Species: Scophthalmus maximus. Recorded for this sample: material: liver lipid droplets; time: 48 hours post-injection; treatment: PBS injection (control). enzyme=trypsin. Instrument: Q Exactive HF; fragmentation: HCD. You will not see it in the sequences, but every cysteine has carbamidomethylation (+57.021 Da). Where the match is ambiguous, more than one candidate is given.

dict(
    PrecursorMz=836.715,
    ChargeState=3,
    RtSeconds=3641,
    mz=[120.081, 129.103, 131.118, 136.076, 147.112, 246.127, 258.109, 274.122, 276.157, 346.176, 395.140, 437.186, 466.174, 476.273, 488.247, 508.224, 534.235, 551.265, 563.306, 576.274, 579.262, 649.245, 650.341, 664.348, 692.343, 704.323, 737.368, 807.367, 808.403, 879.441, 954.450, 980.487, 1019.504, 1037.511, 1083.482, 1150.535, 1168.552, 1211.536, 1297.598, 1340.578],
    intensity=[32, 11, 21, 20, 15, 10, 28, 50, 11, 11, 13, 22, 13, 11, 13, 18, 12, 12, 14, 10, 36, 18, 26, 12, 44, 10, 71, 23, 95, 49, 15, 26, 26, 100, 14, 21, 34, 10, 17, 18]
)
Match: LCYAALDFEQEMGTAASSSSLEK
Conf.: 99%
Modifications: only the fixed ones; Formula: C106H166N26O40S2; Backbone bonds with an ion: 20 of 22; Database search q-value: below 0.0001; Measured neutral mass: 2507.123 Da; Residues whose order the peaks leave open: L1-C2, S20-L21
Labelled peaks: 1037.511 is y11 | 808.403 is y8 | 737.368 is y7 | 274.122 is b2 | 879.441 is y9 | 692.343 is b6 | 579.262 is b5 | 1168.552 is y12 | 120.081 is imm F | 258.109 is int(EQ) | 650.341 is y6 | 980.487 is y10 | 1019.504 is y11-H2O | 807.367 is b7 | 437.186 is b3 | 1150.535 is y12-H2O | 136.076 is imm Y | 1340.578 is b11 | 508.224 is b4 | 1297.598 is y13 | 147.112 is y1 | 954.450 is b8 | 563.306 is y5 | 1083.482 is b9 | 466.174 is int(CYAA) | 395.140 is int(CYA) | 551.265 is a5 | 664.348 is a6 | 476.273 is y4 | 276.157 is y2 | 129.103 is y1-H2O | 704.323 is y14-H2O++ | 246.127 is a2 | 1211.536 is b10 | 576.274 is y12-NH3++